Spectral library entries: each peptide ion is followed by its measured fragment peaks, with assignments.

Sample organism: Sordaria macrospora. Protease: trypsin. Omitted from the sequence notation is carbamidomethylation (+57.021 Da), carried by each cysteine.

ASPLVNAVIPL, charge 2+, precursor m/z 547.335
86.097 : 11 <Imm-L/I>
131.081 : 1 <a2>
159.076 : 1 <b2>
183.149 : 4
186.087 : 1 <internal NA>
211.144 : 6 <y2-H2O>
229.154 : 100 <y2>
238.117 : 2 <b3-H2O>
256.129 : 2 <b3>
257.161 : 1
285.156 : 8 <internal VNA>
298.177 : 1 <internal SPL>
301.841 : 1
310.212 : 5 <internal PLV>
341.217 : 2 <a4>
342.238 : 3 <y3>
369.211 : 3 <b4>
384.223 : 2 <internal VNAV>
398.243 : 3
424.255 : 4 <internal PLVN>
443.224 : 1
450.270 : 2 <b5-H2O>
467.295 : 1
468.277 : 3 <b5>
478.264 : 3
495.293 : 8 <internal PLVNA>
565.299 : 1 <b6-NH3>
566.363 : 2
577.335 : 2
582.322 : 2 <b6>
594.361 : 6 <internal PLVNAV>
636.336 : 3 <b7-NH3>
653.364 : 4 <b7>
690.411 : 1
707.431 : 2
734.414 : 2 <b8-H2O>
735.399 : 2 <b8-NH3>
752.428 : 2 <b8>
Reliability: 99%

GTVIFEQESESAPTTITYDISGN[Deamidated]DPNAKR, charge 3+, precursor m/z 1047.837
240.099 : 4 <internal EQ-H2O>
240.134 : 53 <b3-H2O>
258.109 : 7 <internal EQ>
258.146 : 24 <b3>
261.161 : 6 <internal IF>
277.117 : 6 <internal FE>
282.145 : 7
343.235 : 8 <a4>
371.230 : 13 <b4>
405.166 : 4
490.304 : 5
496.276 : 4
500.282 : 6 <b5-H2O>
511.262 : 7
518.281 : 4
520.324 : 8
585.348 : 100 <y5>
629.334 : 9 <b6-H2O>
647.327 : 4 <b6>
700.374 : 42 <y6>
734.455 : 4
792.376 : 11
797.389 : 8 <y7-H2O>
815.400 : 12 <y7>
835.435 : 19
872.424 : 22 <y8>
904.439 : 6 <b8>
910.463 : 6
933.446 : 6
959.457 : 47 <y9>
967.482 : 5
967.970 : 5 <y18++>
1011.496 : 10 <y19++>
1058.486 : 8
1072.540 : 26 <y10>
1076.509 : 5
1114.549 : 4
1120.518 : 6 <b10>
1164.526 : 5
1175.542 : 4 <y22-NH3++>
1184.041 : 5 <y22++>
1187.573 : 27 <y11>
1229.587 : 5
1260.783 : 7
1304.082 : 5 <y24-NH3++>
1312.585 : 6 <y24++>
1313.104 : 10
1344.595 : 6
1350.627 : 28 <y12>
1360.711 : 4
1361.736 : 6
1386.623 : 15
1451.680 : 64 <y13>
1564.767 : 8 <y14>
1565.741 : 6
1575.853 : 7
1665.781 : 9 <y15>
1862.924 : 26
1863.898 : 83 <y17>
1864.859 : 6
2021.941 : 6 <y19>
2238.052 : 31 <y21>
2478.109 : 19 <y23-NH3>
2495.140 : 14 <y23>
Reliability: 99%

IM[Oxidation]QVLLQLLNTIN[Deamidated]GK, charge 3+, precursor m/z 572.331
120.079 : 3
129.102 : 9 <y1-H2O>
147.113 : 5 <y1>
180.102 : 14
197.128 : 6 <b2-CH4SO>
199.181 : 11 <internal LL-CO>
204.134 : 36 <y2>
214.156 : 4 <internal LQ-CO>
216.097 : 7 <internal NT>
227.176 : 6 <internal LL>
228.134 : 10 <internal QV>
242.149 : 17 <internal LQ>
261.127 : 11 <b2>
276.101 : 14 <internal M[Oxidation]Q>
301.150 : 7 <y3-H2O>
311.172 : 10 <internal LNT-H2O>
319.161 : 76 <y3>
324.190 : 3
329.180 : 11 <internal LNT>
341.219 : 6 <internal QVL>
355.234 : 5 <internal LLQ>
357.713 : 8
375.169 : 15 <internal M[Oxidation]QV>
389.186 : 21 <b3>
403.165 : 4
414.232 : 4 <y4-H2O>
424.254 : 9 <b4-CH4SO>
432.244 : 21 <y4>
437.273 : 3
442.265 : 4 <internal LLNT>
444.209 : 3 <internal NTIN[Deamidated]>
460.259 : 10 <a4>
488.253 : 70 <b4>
502.269 : 4
515.284 : 4 <y5-H2O>
533.294 : 20 <y5>
537.342 : 10 <b5-CH4SO>
556.314 : 5
584.314 : 15 <b5-NH3>
601.338 : 100 <b5>
612.299 : 4
615.357 : 4
629.323 : 15 <y6-H2O>
630.305 : 16 <y6-NH3>
647.336 : 71 <y6>
650.421 : 6 <b6-CH4SO>
669.394 : 3
686.419 : 3
697.392 : 4 <b6-NH3>
712.370 : 4
714.419 : 31 <b6>
729.394 : 3
742.406 : 8 <y7-H2O>
743.397 : 10 <y7-NH3>
760.420 : 60 <y7>
825.450 : 4 <b7-NH3>
842.479 : 38 <b7>
855.501 : 3 <y8-H2O>
856.479 : 4 <y8-NH3>
873.503 : 41 <y8>
955.560 : 8 <b8>
967.508 : 3
984.532 : 10 <y9-NH3>
1001.564 : 4 <y9>
Reliability: 99%

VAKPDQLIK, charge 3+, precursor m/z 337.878
70.064 : 4 <Imm-P>
72.081 : 86 <Imm-V>
84.081 : 16 <Imm-K-NH3>
86.097 : 11 <Imm-L/I>
87.015 : 1
87.022 : 1
95.935 : 1
103.791 : 1
126.447 : 2
129.102 : 100 <y1-H2O>
130.086 : 5 <y1-NH3>
143.118 : 4 <a2>
147.112 : 8 <y1>
155.118 : 1
171.112 : 2 <b2>
183.112 : 2
197.616 : 2
200.139 : 13 <internal AK>
213.087 : 1 <internal PD>
234.117 : 1
260.196 : 2 <y2>
262.865 : 1
301.838 : 1
341.146 : 11 <internal PDQ>
357.212 : 5 <y6++>
373.279 : 2 <y3>
426.233 : 2
454.228 : 13 <internal PDQL>
460.127 : 1
484.310 : 5 <y4-NH3>
501.337 : 7 <y4>
539.315 : 4
567.308 : 6 <internal PDQLI>
616.366 : 2 <y5>
696.388 : 2 <y6-NH3>
713.419 : 72 <y6>
Reliability: 99%